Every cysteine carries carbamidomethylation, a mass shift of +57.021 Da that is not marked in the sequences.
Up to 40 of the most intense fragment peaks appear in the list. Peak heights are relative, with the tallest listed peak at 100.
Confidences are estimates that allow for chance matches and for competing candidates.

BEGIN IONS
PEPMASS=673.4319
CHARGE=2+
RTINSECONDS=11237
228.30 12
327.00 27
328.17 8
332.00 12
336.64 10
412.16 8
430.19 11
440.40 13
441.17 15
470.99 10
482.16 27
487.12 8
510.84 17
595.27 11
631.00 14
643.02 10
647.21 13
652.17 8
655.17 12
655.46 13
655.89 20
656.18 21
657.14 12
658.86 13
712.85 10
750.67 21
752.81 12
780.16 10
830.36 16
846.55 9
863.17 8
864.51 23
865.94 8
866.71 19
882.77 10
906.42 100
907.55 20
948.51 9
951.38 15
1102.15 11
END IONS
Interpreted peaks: 482.16 y4, 595.27 y5, 906.42 y8, 327.00 b3, 440.40 b4, 864.51 b8, 846.55 b8-H2O, 412.16 a4, 907.55 y8 isotope
Interpretation: LNVIPITLPPLR
Chance of being right: 90%
Modifications: none
Theoretical neutral mass: 1344.8493 Da
Explained intensity: 38%

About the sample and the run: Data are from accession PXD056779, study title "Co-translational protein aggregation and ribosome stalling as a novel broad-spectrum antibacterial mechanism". In terms of species, the sample is from Escherichia coli. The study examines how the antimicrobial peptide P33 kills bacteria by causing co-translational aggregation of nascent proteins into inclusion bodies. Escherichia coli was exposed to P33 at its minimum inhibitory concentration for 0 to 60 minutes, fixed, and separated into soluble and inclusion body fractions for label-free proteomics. Recorded for this sample: material: cells. Proteins were subjected to digestion with trypsin. Spectra were acquired on LTQ Orbitrap Elite. Fragment tolerance: 0.5 m/z.